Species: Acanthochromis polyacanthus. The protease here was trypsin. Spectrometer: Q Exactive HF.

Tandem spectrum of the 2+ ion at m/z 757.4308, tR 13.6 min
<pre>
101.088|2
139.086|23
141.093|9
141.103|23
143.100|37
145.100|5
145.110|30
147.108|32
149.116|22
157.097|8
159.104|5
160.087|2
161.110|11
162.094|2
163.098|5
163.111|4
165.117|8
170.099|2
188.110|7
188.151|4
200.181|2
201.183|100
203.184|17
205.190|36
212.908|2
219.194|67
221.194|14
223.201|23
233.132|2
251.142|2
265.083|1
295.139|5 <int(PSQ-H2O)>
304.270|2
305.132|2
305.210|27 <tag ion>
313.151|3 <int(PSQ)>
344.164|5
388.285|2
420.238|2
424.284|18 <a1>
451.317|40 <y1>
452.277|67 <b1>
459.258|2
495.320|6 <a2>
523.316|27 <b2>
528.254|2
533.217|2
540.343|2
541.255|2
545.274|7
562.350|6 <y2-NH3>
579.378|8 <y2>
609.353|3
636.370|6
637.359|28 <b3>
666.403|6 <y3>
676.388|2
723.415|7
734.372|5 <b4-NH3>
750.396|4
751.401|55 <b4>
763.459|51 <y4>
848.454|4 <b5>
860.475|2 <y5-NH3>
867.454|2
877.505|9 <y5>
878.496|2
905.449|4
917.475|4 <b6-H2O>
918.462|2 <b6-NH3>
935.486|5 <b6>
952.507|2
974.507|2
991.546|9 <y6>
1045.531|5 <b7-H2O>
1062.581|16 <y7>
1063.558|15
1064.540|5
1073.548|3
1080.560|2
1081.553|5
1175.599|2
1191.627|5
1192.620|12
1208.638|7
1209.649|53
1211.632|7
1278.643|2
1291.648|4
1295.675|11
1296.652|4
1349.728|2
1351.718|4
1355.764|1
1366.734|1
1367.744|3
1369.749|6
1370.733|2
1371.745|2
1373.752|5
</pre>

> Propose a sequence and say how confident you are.
[+304.2054]-FANNPSQK[+304.2054]
Chance of being right: 99%
Also possible: -

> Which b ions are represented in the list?
b1, b2, b3, b4, b5 and b6.